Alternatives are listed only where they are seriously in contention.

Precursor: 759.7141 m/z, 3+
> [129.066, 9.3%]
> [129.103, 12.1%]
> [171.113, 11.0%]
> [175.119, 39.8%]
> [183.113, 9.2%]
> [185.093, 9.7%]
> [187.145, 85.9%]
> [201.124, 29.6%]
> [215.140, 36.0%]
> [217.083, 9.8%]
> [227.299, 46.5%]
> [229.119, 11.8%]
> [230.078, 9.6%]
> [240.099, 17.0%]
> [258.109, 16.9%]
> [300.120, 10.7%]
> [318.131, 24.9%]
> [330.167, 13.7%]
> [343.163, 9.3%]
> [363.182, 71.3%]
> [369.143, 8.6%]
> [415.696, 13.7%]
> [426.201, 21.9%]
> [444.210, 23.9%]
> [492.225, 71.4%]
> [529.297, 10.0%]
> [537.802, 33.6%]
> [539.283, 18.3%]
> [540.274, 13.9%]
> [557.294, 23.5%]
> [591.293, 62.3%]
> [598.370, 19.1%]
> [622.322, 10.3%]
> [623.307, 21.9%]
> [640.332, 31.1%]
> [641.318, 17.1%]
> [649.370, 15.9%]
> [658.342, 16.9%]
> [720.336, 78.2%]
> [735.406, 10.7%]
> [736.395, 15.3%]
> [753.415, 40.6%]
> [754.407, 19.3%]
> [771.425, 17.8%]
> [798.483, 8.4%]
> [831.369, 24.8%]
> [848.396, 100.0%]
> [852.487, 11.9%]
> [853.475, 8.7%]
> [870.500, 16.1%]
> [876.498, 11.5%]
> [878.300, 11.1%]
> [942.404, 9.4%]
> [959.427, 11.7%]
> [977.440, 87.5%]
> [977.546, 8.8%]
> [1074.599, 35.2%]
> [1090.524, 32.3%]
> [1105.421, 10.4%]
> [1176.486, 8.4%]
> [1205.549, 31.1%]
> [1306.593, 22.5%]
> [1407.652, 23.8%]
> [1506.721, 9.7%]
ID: TLDNLTIVTTDLEQEVEGMR
Confidence in the match: 0.99
Next best: none
Modifications: none; Precursor mass error: -0.1 ppm; Backbone bonds with an ion: 17 of 19; Neutral mass: 2276.120 Da
Explained peaks: 848.396 y7, 977.440 y8, 187.145 a2, 720.336 y6, 492.225 y4, 363.182 y3, 591.293 y5, 753.415 b7-H2O, 175.119 y1, 215.140 b2, 1090.524 y9, 1205.549 y10, 640.332 b6-H2O, 201.124 internal-VT, 318.131 internal-TTD, 831.369 y7-NH3, 444.210 b4, 1407.652 y12, 557.294 b5, 1306.593 y11, 426.201 b4-H2O, 754.407 b7-NH3, 539.283 b5-H2O, 771.425 b7, 641.318 b6-NH3, 240.099 internal-EQ-H2O, 658.342 b6, 258.109 internal-EQ, 870.500 b8, 540.274 b5-NH3, 330.167 b3, 415.696 y7-H2O^2, 852.487 b8-H2O, 229.119 internal-LD, 959.427 y8-H2O, 300.120 internal-TTD-H2O, 529.297 a5, 217.083 internal-TD, 1506.721 y13, 230.078 internal-DN, 343.163 internal-LDN, 183.113 internal-VT-H2O, 853.475 b8-NH3

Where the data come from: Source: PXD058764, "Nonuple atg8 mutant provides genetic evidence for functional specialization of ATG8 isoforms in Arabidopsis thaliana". The biological source of the sample is Arabidopsis thaliana. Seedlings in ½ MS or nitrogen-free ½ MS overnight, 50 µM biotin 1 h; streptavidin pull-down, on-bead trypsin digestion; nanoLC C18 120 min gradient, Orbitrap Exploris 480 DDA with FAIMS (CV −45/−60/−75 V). Sample details: strain: Col-0; material: seedlings, 7-day-old; extract: streptavidin pull-down of biotinylated proteins, on-bead trypsin digest. Proteins were cut into peptides with trypsin. Fragmentation was carried out by HCD, with Orbitrap Exploris 480 as the instrument.